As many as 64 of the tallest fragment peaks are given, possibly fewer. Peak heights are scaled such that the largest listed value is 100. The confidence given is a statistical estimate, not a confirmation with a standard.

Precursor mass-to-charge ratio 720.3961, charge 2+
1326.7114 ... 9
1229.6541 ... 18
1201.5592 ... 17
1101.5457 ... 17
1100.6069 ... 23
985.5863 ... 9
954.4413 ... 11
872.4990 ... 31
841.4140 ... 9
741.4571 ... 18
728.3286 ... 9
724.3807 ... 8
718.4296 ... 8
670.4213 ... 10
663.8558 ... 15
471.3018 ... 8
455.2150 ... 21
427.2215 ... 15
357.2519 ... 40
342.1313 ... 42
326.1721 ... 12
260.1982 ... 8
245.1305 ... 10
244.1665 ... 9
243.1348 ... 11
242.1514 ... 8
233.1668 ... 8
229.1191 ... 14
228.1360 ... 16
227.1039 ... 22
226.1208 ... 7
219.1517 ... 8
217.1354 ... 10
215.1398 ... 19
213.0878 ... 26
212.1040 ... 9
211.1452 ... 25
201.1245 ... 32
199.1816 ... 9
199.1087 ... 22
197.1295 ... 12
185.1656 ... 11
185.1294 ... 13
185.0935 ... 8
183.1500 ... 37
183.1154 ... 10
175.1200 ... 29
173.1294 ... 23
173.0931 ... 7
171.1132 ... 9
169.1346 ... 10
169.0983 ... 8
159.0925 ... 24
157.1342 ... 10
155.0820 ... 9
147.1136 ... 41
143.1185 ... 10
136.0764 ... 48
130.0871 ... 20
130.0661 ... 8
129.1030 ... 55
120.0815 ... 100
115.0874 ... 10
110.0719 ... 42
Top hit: IPDEIMAALEPIK
How sure: firm
Formula: C65H110N14O20S; Monoisotopic mass: 1438.7742 Da; Share of listed intensity explained: 37%; Cleavages seen: 11 of 12; Observed mass: 1438.778 Da; Residues the ladder does not order: L9-E10
Peaks accounted for:
1326.7114 ... 9 "y12"
1229.6541 ... 18 "y11"
1201.5592 ... 17 "unassigned"
1101.5457 ... 17 "unassigned"
1100.6069 ... 23 "unassigned"
985.5863 ... 9 "y9"
954.4413 ... 11 "unassigned"
872.4990 ... 31 "y8"
841.4140 ... 9 "b8"
741.4571 ... 18 "y7"
728.3286 ... 9 "unassigned"
724.3807 ... 8 "unassigned"
718.4296 ... 8 "unassigned"
670.4213 ... 10 "y6"
663.8558 ... 15 "y12^2"
471.3018 ... 8 "unassigned"
455.2150 ... 21 "b4"
427.2215 ... 15 "a4"
357.2519 ... 40 "y3"
342.1313 ... 42 "int PDE"
326.1721 ... 12 "b3"
260.1982 ... 8 "y2"
245.1305 ... 10 "unassigned"
244.1665 ... 9 "unassigned"
243.1348 ... 11 "unassigned"
242.1514 ... 8 "unassigned"
233.1668 ... 8 "unassigned"
229.1191 ... 14 "unassigned"
228.1360 ... 16 "unassigned"
227.1039 ... 22 "unassigned"
226.1208 ... 7 "unassigned"
219.1517 ... 8 "unassigned"
217.1354 ... 10 "unassigned"
215.1398 ... 19 "unassigned"
213.0878 ... 26 "unassigned"
212.1040 ... 9 "unassigned"
211.1452 ... 25 "b2"
201.1245 ... 32 "unassigned"
199.1816 ... 9 "unassigned"
199.1087 ... 22 "unassigned"
197.1295 ... 12 "unassigned"
185.1656 ... 11 "unassigned"
185.1294 ... 13 "unassigned"
185.0935 ... 8 "unassigned"
183.1500 ... 37 "a2"
183.1154 ... 10 "unassigned"
175.1200 ... 29 "unassigned"
173.1294 ... 23 "unassigned"
173.0931 ... 7 "unassigned"
171.1132 ... 9 "unassigned"
169.1346 ... 10 "unassigned"
169.0983 ... 8 "unassigned"
159.0925 ... 24 "unassigned"
157.1342 ... 10 "unassigned"
155.0820 ... 9 "unassigned"
147.1136 ... 41 "y1"
143.1185 ... 10 "unassigned"
136.0764 ... 48 "unassigned"
130.0871 ... 20 "y1-17"
130.0661 ... 8 "unassigned"
129.1030 ... 55 "y1-18"
120.0815 ... 100 "unassigned"
115.0874 ... 10 "unassigned"
110.0719 ... 42 "unassigned"

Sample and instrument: The sample was digested using trypsin. Fragmentation method: HCD.